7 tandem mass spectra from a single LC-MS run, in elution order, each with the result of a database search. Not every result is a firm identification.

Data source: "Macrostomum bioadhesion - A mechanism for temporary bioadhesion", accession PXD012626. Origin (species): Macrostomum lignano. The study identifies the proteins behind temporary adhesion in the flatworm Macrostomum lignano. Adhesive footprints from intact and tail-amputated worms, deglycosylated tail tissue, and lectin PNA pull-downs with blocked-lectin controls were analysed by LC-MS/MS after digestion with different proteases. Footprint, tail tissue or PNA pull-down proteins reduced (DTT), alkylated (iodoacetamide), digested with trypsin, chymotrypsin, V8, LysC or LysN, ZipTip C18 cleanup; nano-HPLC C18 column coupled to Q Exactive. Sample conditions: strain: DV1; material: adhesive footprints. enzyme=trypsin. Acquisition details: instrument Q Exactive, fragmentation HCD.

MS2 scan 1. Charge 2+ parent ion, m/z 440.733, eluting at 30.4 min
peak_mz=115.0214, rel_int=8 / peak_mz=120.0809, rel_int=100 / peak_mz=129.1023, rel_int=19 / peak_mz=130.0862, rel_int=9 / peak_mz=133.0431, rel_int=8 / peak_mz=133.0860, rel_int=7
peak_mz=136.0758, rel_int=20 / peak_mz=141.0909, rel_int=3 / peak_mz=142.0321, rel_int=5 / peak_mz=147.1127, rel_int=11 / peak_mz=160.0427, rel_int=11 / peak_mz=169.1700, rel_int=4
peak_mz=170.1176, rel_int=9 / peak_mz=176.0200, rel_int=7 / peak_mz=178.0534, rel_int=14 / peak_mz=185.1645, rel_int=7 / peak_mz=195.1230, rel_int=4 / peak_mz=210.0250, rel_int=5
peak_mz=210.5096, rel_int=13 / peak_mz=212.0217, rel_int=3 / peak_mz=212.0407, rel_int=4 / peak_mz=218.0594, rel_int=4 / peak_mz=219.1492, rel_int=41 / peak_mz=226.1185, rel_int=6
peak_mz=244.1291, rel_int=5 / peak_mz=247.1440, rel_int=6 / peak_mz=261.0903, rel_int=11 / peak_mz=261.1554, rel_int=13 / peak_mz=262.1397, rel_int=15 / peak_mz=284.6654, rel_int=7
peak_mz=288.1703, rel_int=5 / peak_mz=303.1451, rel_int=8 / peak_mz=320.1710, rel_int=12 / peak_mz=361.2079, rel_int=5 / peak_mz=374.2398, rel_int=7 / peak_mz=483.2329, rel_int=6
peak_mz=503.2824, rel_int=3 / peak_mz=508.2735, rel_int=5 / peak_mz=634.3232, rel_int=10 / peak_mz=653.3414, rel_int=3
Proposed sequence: FVMELNK
Estimated confidence: strong
Modifications: none | Elemental formula: C40H65N9O11S | Calculated mass: 879.4524 Da | Explained intensity: 53% | Bonds covered: 5 of 6 | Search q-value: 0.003
Ions assigned:
peak_mz=115.0214, rel_int=8, ion=unknown / peak_mz=120.0809, rel_int=100, ion=imm F / peak_mz=129.1023, rel_int=19, ion=y1-H2O / peak_mz=130.0862, rel_int=9, ion=y1-NH3 / peak_mz=133.0431, rel_int=8, ion=unknown / peak_mz=133.0860, rel_int=7, ion=unknown
peak_mz=136.0758, rel_int=20, ion=unknown / peak_mz=141.0909, rel_int=3, ion=unknown / peak_mz=142.0321, rel_int=5, ion=unknown / peak_mz=147.1127, rel_int=11, ion=y1 / peak_mz=160.0427, rel_int=11, ion=unknown / peak_mz=169.1700, rel_int=4, ion=unknown
peak_mz=170.1176, rel_int=9, ion=unknown / peak_mz=176.0200, rel_int=7, ion=unknown / peak_mz=178.0534, rel_int=14, ion=unknown / peak_mz=185.1645, rel_int=7, ion=unknown / peak_mz=195.1230, rel_int=4, ion=unknown / peak_mz=210.0250, rel_int=5, ion=unknown
peak_mz=210.5096, rel_int=13, ion=unknown / peak_mz=212.0217, rel_int=3, ion=unknown / peak_mz=212.0407, rel_int=4, ion=unknown / peak_mz=218.0594, rel_int=4, ion=unknown / peak_mz=219.1492, rel_int=41, ion=a2 / peak_mz=226.1185, rel_int=6, ion=unknown
peak_mz=244.1291, rel_int=5, ion=y2-NH3 / peak_mz=247.1440, rel_int=6, ion=b2 / peak_mz=261.0903, rel_int=11, ion=internal ME / peak_mz=261.1554, rel_int=13, ion=y2 / peak_mz=262.1397, rel_int=15, ion=unknown / peak_mz=284.6654, rel_int=7, ion=unknown
peak_mz=288.1703, rel_int=5, ion=unknown / peak_mz=303.1451, rel_int=8, ion=unknown / peak_mz=320.1710, rel_int=12, ion=unknown / peak_mz=361.2079, rel_int=5, ion=unknown / peak_mz=374.2398, rel_int=7, ion=y3 / peak_mz=483.2329, rel_int=6, ion=unknown
peak_mz=503.2824, rel_int=3, ion=y4 / peak_mz=508.2735, rel_int=5, ion=unknown / peak_mz=634.3232, rel_int=10, ion=y5 / peak_mz=653.3414, rel_int=3, ion=unknown

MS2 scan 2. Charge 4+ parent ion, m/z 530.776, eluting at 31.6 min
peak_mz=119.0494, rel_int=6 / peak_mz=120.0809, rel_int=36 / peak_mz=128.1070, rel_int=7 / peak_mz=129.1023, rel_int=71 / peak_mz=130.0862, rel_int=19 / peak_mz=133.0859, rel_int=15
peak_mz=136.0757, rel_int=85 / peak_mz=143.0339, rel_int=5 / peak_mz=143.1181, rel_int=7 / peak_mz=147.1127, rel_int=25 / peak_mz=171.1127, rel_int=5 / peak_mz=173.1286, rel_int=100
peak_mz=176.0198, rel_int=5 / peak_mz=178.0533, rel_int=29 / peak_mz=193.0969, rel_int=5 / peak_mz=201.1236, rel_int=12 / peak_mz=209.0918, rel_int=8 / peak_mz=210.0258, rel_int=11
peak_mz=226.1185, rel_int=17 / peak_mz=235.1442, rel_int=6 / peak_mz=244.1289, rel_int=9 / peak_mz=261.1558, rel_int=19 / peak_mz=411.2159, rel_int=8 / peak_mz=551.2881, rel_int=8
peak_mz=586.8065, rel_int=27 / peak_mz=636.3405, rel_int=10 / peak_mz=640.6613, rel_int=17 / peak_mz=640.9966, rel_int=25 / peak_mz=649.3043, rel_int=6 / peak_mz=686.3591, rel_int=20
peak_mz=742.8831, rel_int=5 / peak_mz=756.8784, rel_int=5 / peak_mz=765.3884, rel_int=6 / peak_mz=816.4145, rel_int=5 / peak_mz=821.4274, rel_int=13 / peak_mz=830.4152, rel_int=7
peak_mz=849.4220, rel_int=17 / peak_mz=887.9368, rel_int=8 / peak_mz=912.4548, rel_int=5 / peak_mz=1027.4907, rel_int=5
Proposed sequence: SLARGSGGYVASLRSSYFNK
Estimated confidence: strong
Modifications: none | Elemental formula: C93H146N28O29 | Calculated mass: 2119.0811 Da | Explained intensity: 75% | Bonds covered: 7 of 19 | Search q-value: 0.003
Ions assigned:
peak_mz=119.0494, rel_int=6, ion=unknown / peak_mz=120.0809, rel_int=36, ion=imm F / peak_mz=128.1070, rel_int=7, ion=unknown / peak_mz=129.1023, rel_int=71, ion=y1-H2O / peak_mz=130.0862, rel_int=19, ion=y1-NH3 / peak_mz=133.0859, rel_int=15, ion=unknown
peak_mz=136.0757, rel_int=85, ion=imm Y / peak_mz=143.0339, rel_int=5, ion=unknown / peak_mz=143.1181, rel_int=7, ion=internal VA-CO / peak_mz=147.1127, rel_int=25, ion=y1 / peak_mz=171.1127, rel_int=5, ion=internal VA / peak_mz=173.1286, rel_int=100, ion=a2
peak_mz=176.0198, rel_int=5, ion=unknown / peak_mz=178.0533, rel_int=29, ion=unknown / peak_mz=193.0969, rel_int=5, ion=unknown / peak_mz=201.1236, rel_int=12, ion=b2 / peak_mz=209.0918, rel_int=8, ion=unknown / peak_mz=210.0258, rel_int=11, ion=unknown
peak_mz=226.1185, rel_int=17, ion=unknown / peak_mz=235.1442, rel_int=6, ion=unknown / peak_mz=244.1289, rel_int=9, ion=y2-NH3 / peak_mz=261.1558, rel_int=19, ion=y2 / peak_mz=411.2159, rel_int=8, ion=unknown / peak_mz=551.2881, rel_int=8, ion=y9^2+
peak_mz=586.8065, rel_int=27, ion=y10^2+ / peak_mz=636.3405, rel_int=10, ion=y11^2+ / peak_mz=640.6613, rel_int=17, ion=y18^3+ / peak_mz=640.9966, rel_int=25, ion=y18^3+ M+1 / peak_mz=649.3043, rel_int=6, ion=unknown / peak_mz=686.3591, rel_int=20, ion=b8
peak_mz=742.8831, rel_int=5, ion=unknown / peak_mz=756.8784, rel_int=5, ion=unknown / peak_mz=765.3884, rel_int=6, ion=unknown / peak_mz=816.4145, rel_int=5, ion=unknown / peak_mz=821.4274, rel_int=13, ion=a9 / peak_mz=830.4152, rel_int=7, ion=unknown
peak_mz=849.4220, rel_int=17, ion=b9 / peak_mz=887.9368, rel_int=8, ion=unknown / peak_mz=912.4548, rel_int=5, ion=unknown / peak_mz=1027.4907, rel_int=5, ion=unknown

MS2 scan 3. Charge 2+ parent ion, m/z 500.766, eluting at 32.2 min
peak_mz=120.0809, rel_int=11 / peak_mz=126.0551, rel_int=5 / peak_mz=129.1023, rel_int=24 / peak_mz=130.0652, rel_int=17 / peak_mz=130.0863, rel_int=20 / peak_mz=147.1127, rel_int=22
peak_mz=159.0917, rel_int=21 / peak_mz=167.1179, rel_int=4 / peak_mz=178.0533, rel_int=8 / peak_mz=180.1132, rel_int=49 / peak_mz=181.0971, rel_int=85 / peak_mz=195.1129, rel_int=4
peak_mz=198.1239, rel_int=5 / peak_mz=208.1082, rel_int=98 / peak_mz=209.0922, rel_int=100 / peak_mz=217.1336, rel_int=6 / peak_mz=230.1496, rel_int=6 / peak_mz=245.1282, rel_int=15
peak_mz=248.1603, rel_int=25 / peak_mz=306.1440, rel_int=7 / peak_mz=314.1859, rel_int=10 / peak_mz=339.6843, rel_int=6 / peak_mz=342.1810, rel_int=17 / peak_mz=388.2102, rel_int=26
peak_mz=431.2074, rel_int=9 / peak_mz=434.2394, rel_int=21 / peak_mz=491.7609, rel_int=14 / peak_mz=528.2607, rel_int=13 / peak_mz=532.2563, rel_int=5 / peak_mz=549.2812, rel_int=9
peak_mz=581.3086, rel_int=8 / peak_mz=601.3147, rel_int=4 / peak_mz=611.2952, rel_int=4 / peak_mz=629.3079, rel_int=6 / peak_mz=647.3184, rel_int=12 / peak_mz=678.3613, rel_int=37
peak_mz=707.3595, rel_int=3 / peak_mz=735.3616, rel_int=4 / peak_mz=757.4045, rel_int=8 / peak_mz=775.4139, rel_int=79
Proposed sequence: QPPPFWTK
Estimated confidence: very strong
Modifications: none | Elemental formula: C50H69N11O11 | Calculated mass: 999.5178 Da | Explained intensity: 76% | Bonds covered: 6 of 7 | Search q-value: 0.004
Ions assigned:
peak_mz=120.0809, rel_int=11, ion=imm F / peak_mz=126.0551, rel_int=5, ion=unknown / peak_mz=129.1023, rel_int=24, ion=y1-H2O / peak_mz=130.0652, rel_int=17, ion=unknown / peak_mz=130.0863, rel_int=20, ion=y1-NH3 / peak_mz=147.1127, rel_int=22, ion=y1
peak_mz=159.0917, rel_int=21, ion=imm W / peak_mz=167.1179, rel_int=4, ion=internal PP-CO / peak_mz=178.0533, rel_int=8, ion=unknown / peak_mz=180.1132, rel_int=49, ion=unknown / peak_mz=181.0971, rel_int=85, ion=unknown / peak_mz=195.1129, rel_int=4, ion=internal PP
peak_mz=198.1239, rel_int=5, ion=a2 / peak_mz=208.1082, rel_int=98, ion=b2-H2O / peak_mz=209.0922, rel_int=100, ion=b2-NH3 / peak_mz=217.1336, rel_int=6, ion=internal PF-CO / peak_mz=230.1496, rel_int=6, ion=y2-H2O / peak_mz=245.1282, rel_int=15, ion=internal PF
peak_mz=248.1603, rel_int=25, ion=y2 / peak_mz=306.1440, rel_int=7, ion=b3-NH3 / peak_mz=314.1859, rel_int=10, ion=unknown / peak_mz=339.6843, rel_int=6, ion=y5^2+ / peak_mz=342.1810, rel_int=17, ion=internal PPF / peak_mz=388.2102, rel_int=26, ion=y6^2+
peak_mz=431.2074, rel_int=9, ion=internal PFW / peak_mz=434.2394, rel_int=21, ion=y3 / peak_mz=491.7609, rel_int=14, ion=prec-H2O^2+ / peak_mz=528.2607, rel_int=13, ion=internal PPFW / peak_mz=532.2563, rel_int=5, ion=internal PFWT / peak_mz=549.2812, rel_int=9, ion=b5-H2O
peak_mz=581.3086, rel_int=8, ion=y4 / peak_mz=601.3147, rel_int=4, ion=unknown / peak_mz=611.2952, rel_int=4, ion=unknown / peak_mz=629.3079, rel_int=6, ion=internal PPFWT / peak_mz=647.3184, rel_int=12, ion=unknown / peak_mz=678.3613, rel_int=37, ion=y5
peak_mz=707.3595, rel_int=3, ion=unknown / peak_mz=735.3616, rel_int=4, ion=b6-H2O / peak_mz=757.4045, rel_int=8, ion=y6-H2O / peak_mz=775.4139, rel_int=79, ion=y6

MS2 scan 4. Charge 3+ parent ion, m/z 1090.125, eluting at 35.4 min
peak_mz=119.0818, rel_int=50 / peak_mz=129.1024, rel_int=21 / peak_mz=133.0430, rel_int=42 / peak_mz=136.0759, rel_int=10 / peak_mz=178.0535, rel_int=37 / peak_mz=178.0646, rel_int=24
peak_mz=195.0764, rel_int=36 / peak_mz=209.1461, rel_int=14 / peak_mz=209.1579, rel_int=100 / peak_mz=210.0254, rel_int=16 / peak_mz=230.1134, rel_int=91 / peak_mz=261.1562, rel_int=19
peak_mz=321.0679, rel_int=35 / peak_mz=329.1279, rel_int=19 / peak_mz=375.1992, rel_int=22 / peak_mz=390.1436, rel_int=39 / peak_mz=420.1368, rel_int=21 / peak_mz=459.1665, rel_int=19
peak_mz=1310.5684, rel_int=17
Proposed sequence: TQC(cam)C(cam)VGYDGSNC(cam)QTVVC(cam)FVDRGGC(cam)LNGGK
Estimated confidence: weak
Ions assigned:
peak_mz=119.0818, rel_int=50, ion=unknown / peak_mz=129.1024, rel_int=21, ion=y1-H2O / peak_mz=133.0430, rel_int=42, ion=imm C(cam) / peak_mz=136.0759, rel_int=10, ion=imm Y / peak_mz=178.0535, rel_int=37, ion=unknown / peak_mz=178.0646, rel_int=24, ion=unknown
peak_mz=195.0764, rel_int=36, ion=unknown / peak_mz=209.1461, rel_int=14, ion=unknown / peak_mz=209.1579, rel_int=100, ion=unknown / peak_mz=210.0254, rel_int=16, ion=unknown / peak_mz=230.1134, rel_int=91, ion=b2 / peak_mz=261.1562, rel_int=19, ion=y3
peak_mz=321.0679, rel_int=35, ion=unknown / peak_mz=329.1279, rel_int=19, ion=unknown / peak_mz=375.1992, rel_int=22, ion=y4 / peak_mz=390.1436, rel_int=39, ion=b3 / peak_mz=420.1368, rel_int=21, ion=internal C(cam)C(cam)V / peak_mz=459.1665, rel_int=19, ion=unknown
peak_mz=1310.5684, rel_int=17, ion=y24^2+

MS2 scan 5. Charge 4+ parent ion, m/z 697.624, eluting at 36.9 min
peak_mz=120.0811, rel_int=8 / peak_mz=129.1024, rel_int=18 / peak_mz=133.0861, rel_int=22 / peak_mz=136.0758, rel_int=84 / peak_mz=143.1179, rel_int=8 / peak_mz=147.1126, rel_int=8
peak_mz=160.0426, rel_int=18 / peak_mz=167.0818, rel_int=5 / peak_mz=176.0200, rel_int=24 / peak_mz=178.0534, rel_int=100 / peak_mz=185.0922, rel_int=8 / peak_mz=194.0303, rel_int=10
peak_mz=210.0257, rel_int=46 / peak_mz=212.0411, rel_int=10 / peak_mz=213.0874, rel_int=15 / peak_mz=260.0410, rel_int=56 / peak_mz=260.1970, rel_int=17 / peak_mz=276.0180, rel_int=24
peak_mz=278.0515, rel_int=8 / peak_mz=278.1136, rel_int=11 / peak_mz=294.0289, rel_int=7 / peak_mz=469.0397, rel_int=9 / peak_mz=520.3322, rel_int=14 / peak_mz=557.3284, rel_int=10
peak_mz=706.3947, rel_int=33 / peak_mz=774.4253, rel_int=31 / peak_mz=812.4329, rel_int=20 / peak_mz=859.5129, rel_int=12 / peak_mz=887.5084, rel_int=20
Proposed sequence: GARFVSVGIYNPDPSVTDKINPAELK
Estimated confidence: strong
Modifications: none | Elemental formula: C125H199N33O39 | Calculated mass: 2786.4603 Da | Explained intensity: 40% | Bonds covered: 7 of 25 | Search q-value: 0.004
Ions assigned:
peak_mz=120.0811, rel_int=8, ion=imm F / peak_mz=129.1024, rel_int=18, ion=y1-H2O / peak_mz=133.0861, rel_int=22, ion=unknown / peak_mz=136.0758, rel_int=84, ion=imm Y / peak_mz=143.1179, rel_int=8, ion=unknown / peak_mz=147.1126, rel_int=8, ion=y1
peak_mz=160.0426, rel_int=18, ion=unknown / peak_mz=167.0818, rel_int=5, ion=unknown / peak_mz=176.0200, rel_int=24, ion=unknown / peak_mz=178.0534, rel_int=100, ion=unknown / peak_mz=185.0922, rel_int=8, ion=unknown / peak_mz=194.0303, rel_int=10, ion=unknown
peak_mz=210.0257, rel_int=46, ion=unknown / peak_mz=212.0411, rel_int=10, ion=unknown / peak_mz=213.0874, rel_int=15, ion=unknown / peak_mz=260.0410, rel_int=56, ion=unknown / peak_mz=260.1970, rel_int=17, ion=y2 / peak_mz=276.0180, rel_int=24, ion=unknown
peak_mz=278.0515, rel_int=8, ion=unknown / peak_mz=278.1136, rel_int=11, ion=unknown / peak_mz=294.0289, rel_int=7, ion=unknown / peak_mz=469.0397, rel_int=9, ion=unknown / peak_mz=520.3322, rel_int=14, ion=unknown / peak_mz=557.3284, rel_int=10, ion=y5
peak_mz=706.3947, rel_int=33, ion=y13^2+ / peak_mz=774.4253, rel_int=31, ion=b8 / peak_mz=812.4329, rel_int=20, ion=y15^2+ / peak_mz=859.5129, rel_int=12, ion=a9 / peak_mz=887.5084, rel_int=20, ion=b9

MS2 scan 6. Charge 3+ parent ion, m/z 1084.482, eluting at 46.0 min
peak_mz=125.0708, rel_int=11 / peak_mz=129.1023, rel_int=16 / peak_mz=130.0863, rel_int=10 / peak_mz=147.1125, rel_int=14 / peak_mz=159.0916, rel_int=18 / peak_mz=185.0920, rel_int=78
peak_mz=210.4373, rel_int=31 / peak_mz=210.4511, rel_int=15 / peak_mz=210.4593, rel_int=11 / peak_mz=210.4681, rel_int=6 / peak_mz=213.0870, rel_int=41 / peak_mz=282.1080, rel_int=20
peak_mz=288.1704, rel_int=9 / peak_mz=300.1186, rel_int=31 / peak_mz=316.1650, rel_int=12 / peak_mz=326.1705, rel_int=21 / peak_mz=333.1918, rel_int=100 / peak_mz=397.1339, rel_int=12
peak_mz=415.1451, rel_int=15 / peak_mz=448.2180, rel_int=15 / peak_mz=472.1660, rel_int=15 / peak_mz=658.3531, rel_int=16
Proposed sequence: DPSDGDNENINFARVVC(cam)SEIC(cam)NSPIDWK
Estimated confidence: strong
Modifications: carbamidomethylation on C17 and carbamidomethylation on C21 | Elemental formula: C136H207N39O50S2 | Calculated mass: 3250.4295 Da | Explained intensity: 84% | Bonds covered: 8 of 27 | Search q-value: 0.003
Ions assigned:
peak_mz=125.0708, rel_int=11, ion=unknown / peak_mz=129.1023, rel_int=16, ion=y1-H2O / peak_mz=130.0863, rel_int=10, ion=y1-NH3 / peak_mz=147.1125, rel_int=14, ion=y1 / peak_mz=159.0916, rel_int=18, ion=imm W / peak_mz=185.0920, rel_int=78, ion=a2
peak_mz=210.4373, rel_int=31, ion=unknown / peak_mz=210.4511, rel_int=15, ion=unknown / peak_mz=210.4593, rel_int=11, ion=unknown / peak_mz=210.4681, rel_int=6, ion=unknown / peak_mz=213.0870, rel_int=41, ion=b2 / peak_mz=282.1080, rel_int=20, ion=b3-H2O
peak_mz=288.1704, rel_int=9, ion=unknown / peak_mz=300.1186, rel_int=31, ion=b3 / peak_mz=316.1650, rel_int=12, ion=y2-NH3 / peak_mz=326.1705, rel_int=21, ion=internal PID / peak_mz=333.1918, rel_int=100, ion=y2 / peak_mz=397.1339, rel_int=12, ion=b4-H2O
peak_mz=415.1451, rel_int=15, ion=b4 / peak_mz=448.2180, rel_int=15, ion=y3 / peak_mz=472.1660, rel_int=15, ion=b5 / peak_mz=658.3531, rel_int=16, ion=y5

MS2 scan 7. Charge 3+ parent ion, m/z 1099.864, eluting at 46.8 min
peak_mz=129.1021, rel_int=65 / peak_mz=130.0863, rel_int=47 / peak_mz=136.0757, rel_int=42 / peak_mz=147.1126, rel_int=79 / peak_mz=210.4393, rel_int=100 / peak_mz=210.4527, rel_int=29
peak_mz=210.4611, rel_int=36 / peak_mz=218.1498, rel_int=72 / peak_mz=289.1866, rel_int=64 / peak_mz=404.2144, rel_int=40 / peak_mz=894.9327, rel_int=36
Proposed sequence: ELWDRLDSIFARGGGDC(cam)PEYSLSAVVDAAK
Estimated confidence: weak
Ions assigned:
peak_mz=129.1021, rel_int=65, ion=y1-H2O / peak_mz=130.0863, rel_int=47, ion=y1-NH3 / peak_mz=136.0757, rel_int=42, ion=imm Y / peak_mz=147.1126, rel_int=79, ion=y1 / peak_mz=210.4393, rel_int=100, ion=unknown / peak_mz=210.4527, rel_int=29, ion=unknown
peak_mz=210.4611, rel_int=36, ion=unknown / peak_mz=218.1498, rel_int=72, ion=y2 / peak_mz=289.1866, rel_int=64, ion=y3 / peak_mz=404.2144, rel_int=40, ion=y4 / peak_mz=894.9327, rel_int=36, ion=b16^2+